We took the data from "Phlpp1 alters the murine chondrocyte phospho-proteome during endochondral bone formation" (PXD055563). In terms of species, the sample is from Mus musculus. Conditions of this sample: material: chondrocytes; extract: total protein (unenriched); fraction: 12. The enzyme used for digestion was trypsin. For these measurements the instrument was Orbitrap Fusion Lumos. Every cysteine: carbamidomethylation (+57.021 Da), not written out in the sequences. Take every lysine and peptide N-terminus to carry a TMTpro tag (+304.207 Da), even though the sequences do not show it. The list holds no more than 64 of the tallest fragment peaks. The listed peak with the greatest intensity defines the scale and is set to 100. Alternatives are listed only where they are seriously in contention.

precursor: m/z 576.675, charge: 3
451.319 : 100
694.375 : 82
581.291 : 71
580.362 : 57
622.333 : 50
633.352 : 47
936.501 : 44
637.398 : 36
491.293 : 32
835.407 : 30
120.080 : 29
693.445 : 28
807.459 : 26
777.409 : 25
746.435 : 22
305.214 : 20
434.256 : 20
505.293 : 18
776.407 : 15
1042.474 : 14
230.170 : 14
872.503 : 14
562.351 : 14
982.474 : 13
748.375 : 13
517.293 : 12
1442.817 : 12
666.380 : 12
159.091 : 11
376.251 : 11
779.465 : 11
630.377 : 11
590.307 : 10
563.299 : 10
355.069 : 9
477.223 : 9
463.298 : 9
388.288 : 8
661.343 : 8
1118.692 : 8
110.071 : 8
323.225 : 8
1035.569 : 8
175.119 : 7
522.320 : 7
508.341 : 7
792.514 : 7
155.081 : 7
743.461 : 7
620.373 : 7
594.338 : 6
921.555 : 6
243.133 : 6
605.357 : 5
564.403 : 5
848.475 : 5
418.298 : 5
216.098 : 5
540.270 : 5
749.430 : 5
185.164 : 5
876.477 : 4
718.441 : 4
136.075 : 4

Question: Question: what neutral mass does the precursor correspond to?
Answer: 1727.003 Da = 3 × (m/z − 1.00728).

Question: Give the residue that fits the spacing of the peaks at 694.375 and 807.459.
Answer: Difference 113.084, in line with leucine or isoleucine (L/I) (residue mass 113.084).

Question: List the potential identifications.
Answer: EM[Oxidation]LIEVIEK
Probability correct: 99%

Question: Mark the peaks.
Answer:
| m/z | ion |
|---|---|
| 243.133 | internal-IE |
| 305.214 | whole tag |
| 434.256 | b1 |
| 451.319 | y1 |
| 517.293 | b2-CH4SO |
| 562.351 | y2-H2O |
| 580.362 | y2 |
| 581.291 | b2 |
| 630.377 | b3-CH4SO |
| 666.380 | a3 |
| 693.445 | y3 |
| 694.375 | b3 |
| 743.461 | b4-CH4SO |
| 779.465 | a4 |
| 792.514 | y4 |
| 807.459 | b4 |
| 872.503 | b5-CH4SO |
| 921.555 | y5 |
| 936.501 | b5 |
| 1035.569 | b6 |

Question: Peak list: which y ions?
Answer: y1, y2, y3, y4 and y5.

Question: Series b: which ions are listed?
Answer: b1, b2, b3, b4, b5 and b6.